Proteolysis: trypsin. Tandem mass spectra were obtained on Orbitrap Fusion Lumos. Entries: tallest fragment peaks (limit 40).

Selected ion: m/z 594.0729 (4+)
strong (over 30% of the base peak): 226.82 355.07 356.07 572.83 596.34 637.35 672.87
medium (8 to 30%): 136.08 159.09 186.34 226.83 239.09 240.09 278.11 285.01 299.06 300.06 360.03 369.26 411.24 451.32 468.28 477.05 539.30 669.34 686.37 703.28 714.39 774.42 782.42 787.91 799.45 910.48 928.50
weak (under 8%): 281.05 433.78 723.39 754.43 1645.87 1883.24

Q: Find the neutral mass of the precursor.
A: Mass (neutral) 2372.262 Da, computed as (m/z − 1.00728) × 4.

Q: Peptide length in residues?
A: Length: 14 residues.

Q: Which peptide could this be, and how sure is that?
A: (tmtpro)-K(tmtpro)EYDEATELFQHVR (confidence 0.99)

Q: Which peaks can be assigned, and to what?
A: 136.08 [imm. Y] | 369.26 [b1 2+] | 411.24 [y3] | 433.78 [b2 2+] | 539.30 [y4] | 572.83 [b4 2+] | 637.35 [b5 2+] | 669.34 [y5-NH3] | 672.87 [b6 2+] | 686.37 [y5] | 714.39 [b7-H2O 2+] | 723.39 [b7 2+] | 787.91 [b8 2+] | 799.45 [y6] | 910.48 [y7-H2O] | 928.50 [y7]

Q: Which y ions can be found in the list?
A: y3, y4, y5, y6 and y7.

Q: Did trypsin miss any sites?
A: After K1; 1 in total.

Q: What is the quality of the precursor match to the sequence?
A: With a calculated m/z of 594.0728, the error comes to +0.1 ppm.